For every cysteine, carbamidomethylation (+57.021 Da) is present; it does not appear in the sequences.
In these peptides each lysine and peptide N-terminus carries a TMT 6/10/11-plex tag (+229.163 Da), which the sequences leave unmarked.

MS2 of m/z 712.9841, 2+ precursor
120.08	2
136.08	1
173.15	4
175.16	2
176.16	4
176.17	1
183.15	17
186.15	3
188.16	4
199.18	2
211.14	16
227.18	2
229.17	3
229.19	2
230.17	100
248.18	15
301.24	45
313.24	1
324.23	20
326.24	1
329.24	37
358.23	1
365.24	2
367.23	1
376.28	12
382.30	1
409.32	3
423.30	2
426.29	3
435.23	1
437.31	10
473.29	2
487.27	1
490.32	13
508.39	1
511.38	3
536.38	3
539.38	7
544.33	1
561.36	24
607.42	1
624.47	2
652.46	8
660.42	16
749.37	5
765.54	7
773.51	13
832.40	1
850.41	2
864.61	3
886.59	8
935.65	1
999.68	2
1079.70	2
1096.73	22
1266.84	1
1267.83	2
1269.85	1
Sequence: IPVLLLGNK (prob. 0.98)
Modifications: only the fixed ones
Cleavages seen: 5 of 8
Measured neutral mass: 1423.954 Da
Order not shown by the fragments: I1-V3, L6-G7
Peak identities:
376.28 y1
490.32 y2
660.42 y4
773.51 y5
886.59 y6
539.38 b3
652.46 b4
765.54 b5
935.65 b7
473.29 y2-NH3
511.38 a3
624.47 a4
230.17 whole tag

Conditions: Sampled organism(s): Rattus norvegicus. Recorded for this sample: material: whole brain. Protease used: trypsin. Mass spectrometer Orbitrap Fusion, fragmentation HCD.